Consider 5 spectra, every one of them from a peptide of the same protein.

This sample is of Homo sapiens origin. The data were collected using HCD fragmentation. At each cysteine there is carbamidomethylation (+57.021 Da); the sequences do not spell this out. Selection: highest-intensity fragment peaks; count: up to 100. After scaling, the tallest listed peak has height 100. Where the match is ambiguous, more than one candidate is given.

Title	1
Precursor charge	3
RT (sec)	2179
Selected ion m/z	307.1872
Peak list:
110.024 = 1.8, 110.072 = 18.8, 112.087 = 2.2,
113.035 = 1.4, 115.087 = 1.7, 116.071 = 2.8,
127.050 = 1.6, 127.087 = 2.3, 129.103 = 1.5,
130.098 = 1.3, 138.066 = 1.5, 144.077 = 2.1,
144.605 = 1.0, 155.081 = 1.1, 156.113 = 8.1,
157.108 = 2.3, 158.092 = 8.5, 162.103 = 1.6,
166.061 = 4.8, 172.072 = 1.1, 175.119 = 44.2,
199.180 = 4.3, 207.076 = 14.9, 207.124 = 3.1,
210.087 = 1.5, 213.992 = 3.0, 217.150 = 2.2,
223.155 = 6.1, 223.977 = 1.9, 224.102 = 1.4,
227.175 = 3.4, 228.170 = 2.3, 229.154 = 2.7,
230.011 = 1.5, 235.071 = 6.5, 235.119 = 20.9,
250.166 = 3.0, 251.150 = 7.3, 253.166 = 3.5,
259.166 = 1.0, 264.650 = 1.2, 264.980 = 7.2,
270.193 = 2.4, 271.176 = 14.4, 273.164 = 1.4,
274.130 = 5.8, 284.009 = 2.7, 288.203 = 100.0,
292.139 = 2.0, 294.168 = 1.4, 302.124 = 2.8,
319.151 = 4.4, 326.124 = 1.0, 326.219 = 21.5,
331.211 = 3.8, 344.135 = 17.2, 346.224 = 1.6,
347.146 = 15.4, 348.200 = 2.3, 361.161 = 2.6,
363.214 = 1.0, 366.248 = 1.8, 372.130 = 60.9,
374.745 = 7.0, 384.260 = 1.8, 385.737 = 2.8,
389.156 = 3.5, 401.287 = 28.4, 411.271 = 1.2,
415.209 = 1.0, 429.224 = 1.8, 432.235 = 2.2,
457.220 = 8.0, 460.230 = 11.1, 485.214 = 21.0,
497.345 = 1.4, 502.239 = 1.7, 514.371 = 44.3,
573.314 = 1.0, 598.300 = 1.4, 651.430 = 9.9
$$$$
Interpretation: NGPHLLLR
Match confidence: 0.99
Annotation: immonium H = 110.072; immonium R-NH3 = 112.087; int. GP-CO = 127.087; a2 = 144.077; y2 2+ = 144.605; int. GP = 155.081; y1-H2O = 157.108; y1-NH3 = 158.092; b2 = 172.072; y1 = 175.119; int. LL-CO = 199.180; int. PH-CO = 207.124; int. HL-CO = 223.155; int. LL = 227.175; int. PH = 235.119; y6 3+ = 250.166; int. HL = 251.150; y2-H2O = 270.193; y2-NH3 = 271.176; y2 = 288.203; int. GPH = 292.139; y5 2+ = 326.219; int. PHL = 348.200; y6 2+ = 374.745; y3-NH3 = 384.260; b4-NH3 = 389.156; y3 = 401.287; y4-NH3 = 497.345; b5-NH3 = 502.239; y4 = 514.371; y5 = 651.430

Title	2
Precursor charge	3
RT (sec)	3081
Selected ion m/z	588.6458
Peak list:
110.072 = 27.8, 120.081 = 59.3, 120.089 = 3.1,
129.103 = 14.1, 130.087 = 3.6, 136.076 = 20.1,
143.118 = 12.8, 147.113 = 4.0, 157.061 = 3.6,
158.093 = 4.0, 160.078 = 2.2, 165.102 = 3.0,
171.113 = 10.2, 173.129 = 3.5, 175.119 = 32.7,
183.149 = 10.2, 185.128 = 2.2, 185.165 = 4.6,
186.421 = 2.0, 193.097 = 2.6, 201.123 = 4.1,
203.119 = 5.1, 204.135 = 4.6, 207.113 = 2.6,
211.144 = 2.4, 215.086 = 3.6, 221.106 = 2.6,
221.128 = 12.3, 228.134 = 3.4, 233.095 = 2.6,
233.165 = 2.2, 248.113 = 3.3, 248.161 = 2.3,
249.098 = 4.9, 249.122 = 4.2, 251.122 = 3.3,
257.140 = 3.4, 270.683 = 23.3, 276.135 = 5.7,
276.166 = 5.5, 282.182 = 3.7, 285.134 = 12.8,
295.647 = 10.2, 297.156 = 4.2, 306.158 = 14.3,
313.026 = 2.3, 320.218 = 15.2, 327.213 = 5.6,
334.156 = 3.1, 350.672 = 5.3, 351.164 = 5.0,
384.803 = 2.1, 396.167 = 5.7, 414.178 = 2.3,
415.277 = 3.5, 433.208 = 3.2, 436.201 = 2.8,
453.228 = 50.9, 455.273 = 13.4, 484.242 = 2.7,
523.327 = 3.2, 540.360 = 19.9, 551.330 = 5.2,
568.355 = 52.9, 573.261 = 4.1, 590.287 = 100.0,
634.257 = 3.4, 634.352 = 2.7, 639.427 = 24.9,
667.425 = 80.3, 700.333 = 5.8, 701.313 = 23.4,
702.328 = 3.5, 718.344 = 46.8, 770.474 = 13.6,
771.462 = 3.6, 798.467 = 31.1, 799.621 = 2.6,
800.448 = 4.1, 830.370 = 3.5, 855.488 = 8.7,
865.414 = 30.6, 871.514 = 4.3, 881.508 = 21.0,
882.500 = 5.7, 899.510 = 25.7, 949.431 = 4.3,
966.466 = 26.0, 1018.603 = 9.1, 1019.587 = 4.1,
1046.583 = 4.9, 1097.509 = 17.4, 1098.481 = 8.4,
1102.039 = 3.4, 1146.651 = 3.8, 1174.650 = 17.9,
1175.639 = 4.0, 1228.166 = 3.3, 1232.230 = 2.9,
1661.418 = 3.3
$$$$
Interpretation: GLRQLVMTFQHFMR
Match confidence: 0.99
Annotation: immonium H = 110.072; immonium F = 120.081; a2 = 143.118; y1-NH3 = 158.093; b2 = 171.113; y1 = 175.119; int. MT-H2O = 215.086; int. TF-CO = 221.128; int. MT = 233.095; int. TF = 249.122; int. HF-CO = 257.140; int. FQ = 276.135; b5-NH3 2+ = 276.166; int. HF = 285.134; y4 2+ = 295.647; y2 = 306.158; b3 = 327.213; y5-NH3 2+ = 351.164; y6 2+ = 433.208; y3-NH3 = 436.201; y3 = 453.228; b4 = 455.273; a5 = 540.360; b5-NH3 = 551.330; b5 = 568.355; y4-NH3 = 573.261; y4 = 590.287; a6 = 639.427; b6 = 667.425; y5-NH3 = 701.313; y5 = 718.344; a7 = 770.474; b7 = 798.467; y6 = 865.414; a8 = 871.514; b8-H2O = 881.508; b8 = 899.510; y7-NH3 = 949.431; y7 = 966.466; b9 = 1046.583; y8 = 1097.509; a10 = 1146.651; b10 = 1174.650

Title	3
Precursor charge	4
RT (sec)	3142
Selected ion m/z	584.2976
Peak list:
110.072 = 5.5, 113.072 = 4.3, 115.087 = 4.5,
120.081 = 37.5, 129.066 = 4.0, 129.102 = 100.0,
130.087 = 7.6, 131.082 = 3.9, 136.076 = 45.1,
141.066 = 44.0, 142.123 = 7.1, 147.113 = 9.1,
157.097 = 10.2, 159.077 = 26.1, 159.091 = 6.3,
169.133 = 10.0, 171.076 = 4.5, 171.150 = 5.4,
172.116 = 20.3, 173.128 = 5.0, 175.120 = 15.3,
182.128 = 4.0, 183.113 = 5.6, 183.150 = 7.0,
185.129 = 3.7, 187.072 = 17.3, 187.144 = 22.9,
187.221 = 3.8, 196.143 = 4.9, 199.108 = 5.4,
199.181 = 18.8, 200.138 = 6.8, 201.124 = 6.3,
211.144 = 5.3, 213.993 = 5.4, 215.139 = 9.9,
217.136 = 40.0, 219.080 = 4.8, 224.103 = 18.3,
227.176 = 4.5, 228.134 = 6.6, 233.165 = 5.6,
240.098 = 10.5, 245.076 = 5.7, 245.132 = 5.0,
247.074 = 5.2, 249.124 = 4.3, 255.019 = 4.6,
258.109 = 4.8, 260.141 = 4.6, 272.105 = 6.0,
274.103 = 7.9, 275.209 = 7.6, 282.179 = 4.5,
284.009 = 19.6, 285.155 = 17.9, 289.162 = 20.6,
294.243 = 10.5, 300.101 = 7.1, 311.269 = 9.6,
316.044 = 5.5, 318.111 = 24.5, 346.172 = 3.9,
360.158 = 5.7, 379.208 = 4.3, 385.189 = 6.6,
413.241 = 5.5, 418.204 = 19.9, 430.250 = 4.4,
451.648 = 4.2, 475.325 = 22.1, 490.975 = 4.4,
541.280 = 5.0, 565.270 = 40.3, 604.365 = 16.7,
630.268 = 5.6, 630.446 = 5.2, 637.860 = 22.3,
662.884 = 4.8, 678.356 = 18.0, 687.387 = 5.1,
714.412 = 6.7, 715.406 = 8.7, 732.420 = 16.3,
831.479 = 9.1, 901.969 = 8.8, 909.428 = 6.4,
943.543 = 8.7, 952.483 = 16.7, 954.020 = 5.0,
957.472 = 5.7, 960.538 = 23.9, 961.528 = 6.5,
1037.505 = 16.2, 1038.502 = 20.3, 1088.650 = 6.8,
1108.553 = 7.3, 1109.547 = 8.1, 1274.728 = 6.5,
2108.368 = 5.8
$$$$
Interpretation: ADMLTGDEQVWKEVQESLKK
Match confidence: 0.99
Annotation: y1-H2O = 129.102; y1-NH3 = 130.087; y1 = 147.113; a2 = 159.077; immonium W = 159.091; b2 = 187.072; int. TGD = 274.103; y2 = 275.209; b3-H2O = 300.101; b3 = 318.111; int. DML = 360.158; y4 = 475.325; y5 = 604.365; y10 2+ = 637.860; y11 2+ = 687.387; y6-H2O = 714.412; y6-NH3 = 715.406; y6 = 732.420; y15 2+ = 901.969; y16 2+ = 952.483; y8 = 960.538; y10 = 1274.728

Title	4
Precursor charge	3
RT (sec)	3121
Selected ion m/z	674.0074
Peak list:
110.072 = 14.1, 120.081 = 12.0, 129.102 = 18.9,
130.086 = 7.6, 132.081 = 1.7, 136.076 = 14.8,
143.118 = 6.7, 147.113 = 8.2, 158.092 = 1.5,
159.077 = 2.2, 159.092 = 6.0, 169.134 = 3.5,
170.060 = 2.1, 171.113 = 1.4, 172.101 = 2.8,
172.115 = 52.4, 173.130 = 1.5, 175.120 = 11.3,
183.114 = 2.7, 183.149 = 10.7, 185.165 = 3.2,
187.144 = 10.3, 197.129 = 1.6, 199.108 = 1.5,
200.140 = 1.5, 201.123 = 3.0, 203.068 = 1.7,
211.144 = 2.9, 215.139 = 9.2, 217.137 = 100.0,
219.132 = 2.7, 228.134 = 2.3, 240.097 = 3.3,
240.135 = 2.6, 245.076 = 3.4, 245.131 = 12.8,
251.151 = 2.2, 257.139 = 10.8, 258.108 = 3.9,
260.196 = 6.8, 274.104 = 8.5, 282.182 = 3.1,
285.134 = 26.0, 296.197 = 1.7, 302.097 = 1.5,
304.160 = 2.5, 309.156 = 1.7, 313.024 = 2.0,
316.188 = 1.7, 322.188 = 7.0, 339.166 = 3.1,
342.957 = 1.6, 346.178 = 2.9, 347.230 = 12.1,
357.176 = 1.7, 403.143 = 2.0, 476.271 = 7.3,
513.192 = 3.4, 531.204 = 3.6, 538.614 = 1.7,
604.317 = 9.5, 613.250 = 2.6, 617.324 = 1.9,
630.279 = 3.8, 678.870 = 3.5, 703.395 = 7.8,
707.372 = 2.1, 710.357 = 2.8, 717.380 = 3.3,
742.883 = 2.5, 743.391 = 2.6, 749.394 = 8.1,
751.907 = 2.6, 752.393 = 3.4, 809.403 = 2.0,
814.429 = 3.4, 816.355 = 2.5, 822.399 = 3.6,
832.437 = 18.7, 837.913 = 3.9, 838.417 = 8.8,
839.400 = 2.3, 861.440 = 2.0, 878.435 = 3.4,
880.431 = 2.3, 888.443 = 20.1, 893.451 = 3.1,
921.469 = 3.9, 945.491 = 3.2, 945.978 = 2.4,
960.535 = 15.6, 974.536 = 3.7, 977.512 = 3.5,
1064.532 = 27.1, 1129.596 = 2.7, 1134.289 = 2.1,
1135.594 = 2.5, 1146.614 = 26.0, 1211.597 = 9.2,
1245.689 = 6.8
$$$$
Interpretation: MLTGDEQVWKEVQESLK
Match confidence: 0.99
Annotation: y1-H2O = 129.102; y1-NH3 = 130.086; y1 = 147.113; int. TG = 159.077; immonium W = 159.092; int. SL-CO = 173.130; int. SL-H2O = 183.114; int. LT-CO = 187.144; int. LT-H2O = 197.129; int. QV-CO = 200.140; int. SL = 201.123; int. LT = 215.139; a2 = 217.137; int. QV = 228.134; int. EQ-H2O = 240.097; int. DE = 245.076; b2 = 245.131; int. EQ = 258.108; y2 = 260.196; int. TGD = 274.104; int. GDE = 302.097; int. EQV-H2O = 339.166; b3 = 346.178; y3 = 347.230; int. EQV = 357.176; int. TGDE = 403.143; y4 = 476.271; y11-NH3 2+ = 678.870; y6 = 703.395; y12-H2O 2+ = 742.883; y12-NH3 2+ = 743.391; y12 2+ = 751.907; y13 2+ = 809.403; y7-H2O = 814.429; y7 = 832.437; y14 2+ = 837.913; y15 2+ = 888.443; y8 = 960.535; y9-NH3 = 1129.596; y9 = 1146.614; y10 = 1245.689

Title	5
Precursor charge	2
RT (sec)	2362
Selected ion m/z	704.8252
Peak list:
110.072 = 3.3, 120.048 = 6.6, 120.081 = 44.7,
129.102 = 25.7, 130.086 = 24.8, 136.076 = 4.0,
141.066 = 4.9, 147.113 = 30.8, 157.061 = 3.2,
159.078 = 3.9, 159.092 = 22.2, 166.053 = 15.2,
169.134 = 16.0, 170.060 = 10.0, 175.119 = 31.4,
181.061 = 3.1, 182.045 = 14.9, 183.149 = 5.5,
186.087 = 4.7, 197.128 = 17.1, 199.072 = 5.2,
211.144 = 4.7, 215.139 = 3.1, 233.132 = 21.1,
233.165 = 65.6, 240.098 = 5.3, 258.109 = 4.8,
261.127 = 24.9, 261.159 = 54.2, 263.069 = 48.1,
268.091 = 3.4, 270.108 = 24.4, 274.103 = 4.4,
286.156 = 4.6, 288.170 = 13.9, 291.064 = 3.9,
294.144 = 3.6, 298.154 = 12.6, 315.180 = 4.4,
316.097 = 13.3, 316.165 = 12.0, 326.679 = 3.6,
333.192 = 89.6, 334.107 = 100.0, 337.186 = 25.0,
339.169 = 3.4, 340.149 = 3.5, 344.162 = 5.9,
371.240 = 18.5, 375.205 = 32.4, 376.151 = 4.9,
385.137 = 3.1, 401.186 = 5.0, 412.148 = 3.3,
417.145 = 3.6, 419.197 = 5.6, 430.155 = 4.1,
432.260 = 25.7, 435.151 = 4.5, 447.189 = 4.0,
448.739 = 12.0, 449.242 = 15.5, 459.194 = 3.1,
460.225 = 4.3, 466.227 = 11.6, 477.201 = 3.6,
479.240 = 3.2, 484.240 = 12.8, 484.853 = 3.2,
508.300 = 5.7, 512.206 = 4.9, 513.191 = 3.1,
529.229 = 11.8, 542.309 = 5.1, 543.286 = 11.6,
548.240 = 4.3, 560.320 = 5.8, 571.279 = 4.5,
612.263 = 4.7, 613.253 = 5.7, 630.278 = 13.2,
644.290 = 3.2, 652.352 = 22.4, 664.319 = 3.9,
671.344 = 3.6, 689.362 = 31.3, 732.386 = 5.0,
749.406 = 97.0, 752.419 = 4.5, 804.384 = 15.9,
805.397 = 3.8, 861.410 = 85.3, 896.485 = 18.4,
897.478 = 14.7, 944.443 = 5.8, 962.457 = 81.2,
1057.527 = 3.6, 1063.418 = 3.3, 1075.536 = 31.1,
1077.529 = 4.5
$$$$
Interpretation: ADM[Oxidation]LTGDEQVWK
Match confidence: 0.99
Annotation: y1-H2O = 129.102; y1-NH3 = 130.086; y1 = 147.113; a2 = 159.078; immonium W = 159.092; b3-CH4SO = 270.108; int. TGD = 274.103; y2-H2O = 315.180; b3-H2O = 316.097; y2-NH3 = 316.165; y2 = 333.192; b3 = 334.107; int. DM[Oxidation]L = 376.151; a4 = 419.197; int. GDEQ = 430.155; y3 = 432.260; b4 = 447.189; int. DM[Oxidation]LT = 477.201; b5-CH4SO = 484.240; y4-H2O = 542.309; b5 = 548.240; y4 = 560.320; y5-H2O = 671.344; y5 = 689.362; y6 = 804.384; y7 = 861.410; y8-H2O = 944.443; y8 = 962.457; y9-H2O = 1057.527; y9 = 1075.536

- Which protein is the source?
  Histone-lysine N-methyltransferase SMYD3 (SMYD3, Q9H7B4).

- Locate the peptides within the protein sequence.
  GLRQLVMTFQHFMR (143-156), NGPHLLLR (217-224), ADMLTGDEQVWK (273-284), ADMLTGDEQVWKEVQESLKK (273-292), MLTGDEQVWKEVQESLK (275-291).

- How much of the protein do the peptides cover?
  Coverage by residue: 42 of 428 (10%).